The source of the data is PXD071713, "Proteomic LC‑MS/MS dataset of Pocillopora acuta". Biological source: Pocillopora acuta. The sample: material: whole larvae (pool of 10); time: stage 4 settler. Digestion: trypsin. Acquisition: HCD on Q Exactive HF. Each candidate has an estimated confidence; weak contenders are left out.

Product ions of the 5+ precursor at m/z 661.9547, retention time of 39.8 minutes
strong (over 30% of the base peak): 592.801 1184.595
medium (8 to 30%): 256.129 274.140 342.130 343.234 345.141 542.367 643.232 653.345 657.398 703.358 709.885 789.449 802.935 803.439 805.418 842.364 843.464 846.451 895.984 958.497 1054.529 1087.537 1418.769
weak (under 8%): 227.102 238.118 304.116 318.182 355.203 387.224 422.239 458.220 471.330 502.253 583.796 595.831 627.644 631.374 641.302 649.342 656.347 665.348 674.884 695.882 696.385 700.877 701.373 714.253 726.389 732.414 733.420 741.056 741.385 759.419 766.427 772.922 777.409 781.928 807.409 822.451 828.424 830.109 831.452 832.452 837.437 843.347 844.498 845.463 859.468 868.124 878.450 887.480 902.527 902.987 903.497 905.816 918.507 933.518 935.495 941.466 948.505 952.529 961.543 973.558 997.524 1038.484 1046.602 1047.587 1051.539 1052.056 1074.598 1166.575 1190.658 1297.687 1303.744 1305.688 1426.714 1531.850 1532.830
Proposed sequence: AFVSSVLDGSLKPHLLSQEIPEDWDAKPVK, 0.90
Theoretical neutral mass: 3304.7343 Da; Intensity explained: 45%; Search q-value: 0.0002; Order taken from the database: A1-V3, S4-V6, D8-K12, P13-Q18, P28-K30
Peak annotations:
256.129 → internal VSS-H2O
274.140 → internal VSS
318.182 → b3
342.130 → internal PED
343.234 → y3
345.141 → internal SQE
387.224 → internal SSVL
422.239 → y7 2+
471.330 → y4
542.367 → y5
583.796 → y10-H2O 2+
592.801 → y10 2+
643.232 → internal PEDWD
649.342 → y11 2+
657.398 → y6
701.373 → y18 3+
843.464 → y7
868.124 → y23 3+
905.816 → y24 3+
941.466 → y8-NH3
958.497 → y8
1051.539 → y18 2+
1087.537 → y9
1166.575 → y10-H2O
1184.595 → y10
1297.687 → y11
1426.714 → y12